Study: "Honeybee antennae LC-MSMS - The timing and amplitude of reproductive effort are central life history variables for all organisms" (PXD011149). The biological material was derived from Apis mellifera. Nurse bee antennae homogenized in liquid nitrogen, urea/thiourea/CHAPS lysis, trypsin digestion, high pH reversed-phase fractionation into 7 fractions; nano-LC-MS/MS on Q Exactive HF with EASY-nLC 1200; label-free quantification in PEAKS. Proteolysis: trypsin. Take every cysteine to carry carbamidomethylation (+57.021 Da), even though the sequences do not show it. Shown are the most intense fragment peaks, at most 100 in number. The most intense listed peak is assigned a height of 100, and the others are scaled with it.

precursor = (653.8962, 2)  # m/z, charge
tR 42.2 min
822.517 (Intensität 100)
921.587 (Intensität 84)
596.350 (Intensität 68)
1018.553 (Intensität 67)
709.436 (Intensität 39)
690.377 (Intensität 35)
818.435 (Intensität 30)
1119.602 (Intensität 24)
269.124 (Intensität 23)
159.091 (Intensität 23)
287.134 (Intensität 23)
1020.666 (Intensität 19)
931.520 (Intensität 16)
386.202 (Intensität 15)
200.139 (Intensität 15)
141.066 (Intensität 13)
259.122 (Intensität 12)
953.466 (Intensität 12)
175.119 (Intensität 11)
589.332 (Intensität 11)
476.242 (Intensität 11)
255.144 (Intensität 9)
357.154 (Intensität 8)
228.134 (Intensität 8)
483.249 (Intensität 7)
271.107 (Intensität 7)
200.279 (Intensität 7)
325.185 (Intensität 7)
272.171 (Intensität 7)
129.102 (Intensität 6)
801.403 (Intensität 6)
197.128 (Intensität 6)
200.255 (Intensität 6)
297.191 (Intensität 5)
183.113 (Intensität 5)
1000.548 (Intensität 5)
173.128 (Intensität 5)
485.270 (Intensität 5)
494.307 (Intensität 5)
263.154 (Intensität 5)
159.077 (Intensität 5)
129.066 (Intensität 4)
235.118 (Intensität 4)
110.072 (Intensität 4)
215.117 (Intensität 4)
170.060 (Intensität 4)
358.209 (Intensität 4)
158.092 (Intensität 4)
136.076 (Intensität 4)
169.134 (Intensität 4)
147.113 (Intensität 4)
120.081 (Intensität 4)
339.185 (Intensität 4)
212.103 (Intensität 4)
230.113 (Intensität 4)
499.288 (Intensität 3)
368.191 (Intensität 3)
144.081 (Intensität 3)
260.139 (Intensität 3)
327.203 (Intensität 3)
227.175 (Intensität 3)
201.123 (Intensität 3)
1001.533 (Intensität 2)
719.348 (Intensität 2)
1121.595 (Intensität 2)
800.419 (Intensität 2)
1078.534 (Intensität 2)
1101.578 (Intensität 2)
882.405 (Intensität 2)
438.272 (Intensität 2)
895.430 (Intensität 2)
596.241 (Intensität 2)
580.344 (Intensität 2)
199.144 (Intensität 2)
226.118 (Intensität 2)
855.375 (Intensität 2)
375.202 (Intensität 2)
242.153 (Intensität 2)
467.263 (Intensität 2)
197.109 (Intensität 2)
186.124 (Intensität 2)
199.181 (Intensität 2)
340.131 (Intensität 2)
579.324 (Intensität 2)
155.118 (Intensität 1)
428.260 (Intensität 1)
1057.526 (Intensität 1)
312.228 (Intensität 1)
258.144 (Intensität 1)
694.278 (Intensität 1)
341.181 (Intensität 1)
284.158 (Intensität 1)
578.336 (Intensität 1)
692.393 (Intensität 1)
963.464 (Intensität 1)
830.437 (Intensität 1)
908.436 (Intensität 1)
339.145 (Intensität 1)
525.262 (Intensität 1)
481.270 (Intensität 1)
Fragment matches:
y8+	822.517
y9+	921.587
y6+	596.350
y7+	709.436
b3-H2O+	269.124
b3+	287.134
b4+	386.202
QV-CO internal	200.139
b2-H2O+	141.066
y1+	175.119
y2-NH3+	255.144
QV internal	228.134
PAGV internal	325.185
y2+	272.171
VP internal	197.128
b5+	485.270
b2+	159.077
AG internal	129.066
a4+	358.209
y1-NH3+	158.092
VP-CO internal	169.134
TQ-H2O internal	212.103
TQ internal	230.113
b4-H2O+	368.191
QVV internal	327.203
II internal	227.175
b6-H2O+	580.344
VV internal	199.144
PAG internal	226.118
b5-H2O+	467.263
II-CO internal	199.181
y6-NH3+	579.324
y4+	428.260
VVI internal	312.228
What it could be: {"GTQVVIIPAGVPR": "99%"}
Modified residues: none; Formula: C59H103N17O16; Theoretical neutral mass: 1305.7769 Da; Precursor mass error: +0.7 ppm; Share of listed intensity explained: 53%; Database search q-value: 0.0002; From protein: Malate dehydrogenase (408950, A0A7M7R6T1); Location: 95-107; Species: Apis mellifera; Precursor neutral mass: 1305.778 Da